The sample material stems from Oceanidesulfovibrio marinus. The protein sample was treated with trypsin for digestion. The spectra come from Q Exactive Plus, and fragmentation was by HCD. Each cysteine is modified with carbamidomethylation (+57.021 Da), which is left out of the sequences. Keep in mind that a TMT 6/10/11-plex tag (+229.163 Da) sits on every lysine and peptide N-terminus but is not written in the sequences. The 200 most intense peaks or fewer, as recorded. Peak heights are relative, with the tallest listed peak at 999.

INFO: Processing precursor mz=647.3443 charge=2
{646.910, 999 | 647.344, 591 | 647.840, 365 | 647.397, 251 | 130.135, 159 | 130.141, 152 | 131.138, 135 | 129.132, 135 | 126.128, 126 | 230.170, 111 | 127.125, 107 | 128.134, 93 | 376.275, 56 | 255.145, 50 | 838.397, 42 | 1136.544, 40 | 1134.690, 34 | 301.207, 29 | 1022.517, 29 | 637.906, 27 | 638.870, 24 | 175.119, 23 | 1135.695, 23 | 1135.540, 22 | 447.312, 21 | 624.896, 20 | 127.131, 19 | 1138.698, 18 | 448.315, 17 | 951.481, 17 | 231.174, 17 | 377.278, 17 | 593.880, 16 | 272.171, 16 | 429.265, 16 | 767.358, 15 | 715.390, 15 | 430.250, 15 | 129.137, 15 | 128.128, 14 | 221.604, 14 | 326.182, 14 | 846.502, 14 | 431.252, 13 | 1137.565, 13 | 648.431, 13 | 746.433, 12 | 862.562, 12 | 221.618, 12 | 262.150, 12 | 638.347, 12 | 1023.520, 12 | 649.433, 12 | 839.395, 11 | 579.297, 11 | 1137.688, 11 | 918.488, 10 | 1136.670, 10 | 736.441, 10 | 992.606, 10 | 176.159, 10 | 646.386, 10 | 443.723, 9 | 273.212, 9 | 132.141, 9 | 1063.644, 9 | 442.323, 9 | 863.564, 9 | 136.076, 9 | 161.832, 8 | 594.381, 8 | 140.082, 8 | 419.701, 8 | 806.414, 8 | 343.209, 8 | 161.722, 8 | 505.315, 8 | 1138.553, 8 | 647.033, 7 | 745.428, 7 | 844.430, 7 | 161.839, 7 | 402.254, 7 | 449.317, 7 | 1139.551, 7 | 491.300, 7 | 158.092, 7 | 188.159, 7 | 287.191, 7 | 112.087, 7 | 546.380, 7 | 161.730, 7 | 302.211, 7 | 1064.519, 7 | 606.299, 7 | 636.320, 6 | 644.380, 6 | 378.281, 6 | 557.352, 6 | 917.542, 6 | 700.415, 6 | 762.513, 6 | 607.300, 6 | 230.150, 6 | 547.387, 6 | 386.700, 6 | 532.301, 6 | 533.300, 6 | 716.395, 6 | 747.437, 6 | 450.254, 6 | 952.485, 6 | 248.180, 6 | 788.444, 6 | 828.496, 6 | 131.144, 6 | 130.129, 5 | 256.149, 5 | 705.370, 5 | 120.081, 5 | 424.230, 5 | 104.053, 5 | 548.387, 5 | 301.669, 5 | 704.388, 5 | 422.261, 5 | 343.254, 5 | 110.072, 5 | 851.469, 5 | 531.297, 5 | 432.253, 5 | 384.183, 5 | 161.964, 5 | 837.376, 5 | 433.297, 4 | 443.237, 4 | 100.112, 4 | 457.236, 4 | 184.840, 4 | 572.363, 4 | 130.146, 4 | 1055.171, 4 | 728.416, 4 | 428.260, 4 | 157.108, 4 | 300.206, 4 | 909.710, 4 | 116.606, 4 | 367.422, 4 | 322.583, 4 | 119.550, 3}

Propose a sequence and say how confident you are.
GYEGMAIAPR [0.99]

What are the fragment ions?
104.05 imm M, 112.09 imm R-17, 126.13 tag reporter, 127.13 tag reporter, 127.13 tag reporter, 128.13 tag reporter, 128.13 tag reporter, 129.13 tag reporter, 129.14 tag reporter, 130.13 tag reporter, 130.14 tag reporter, 130.14 tag reporter, 130.15 tag reporter, 131.14 tag reporter, 131.14 tag reporter, 132.14 tag reporter M+1, 136.08 imm Y, 157.11 y1-18, 158.09 y1-17, 175.12 y1, 230.17 tag ion, 231.17 tag ion M+1, 255.15 y2-17, 256.15 y2-17 M+1, 272.17 y2, 287.19 b1, 326.18 y3-17, 343.21 y3, 422.26 a2, 450.25 b2, 579.30 b3, 636.32 b4, 647.34 prec^2, 647.84 prec^2 M+1, 715.39 y7, 716.40 y7 M+1, 767.36 b5, 838.40 b6, 839.40 b6 M+1, 844.43 y8, 951.48 b7, 952.49 b7 M+1, 1022.52 b8, 1023.52 b8 M+1
Looks chimeric with: AETITVAK, 2+, precursor 645.91. Ions: 376.28 y1, 430.25 b2, 447.31 y2, 531.30 b3, 546.38 y3, 644.38 b4, 745.43 b5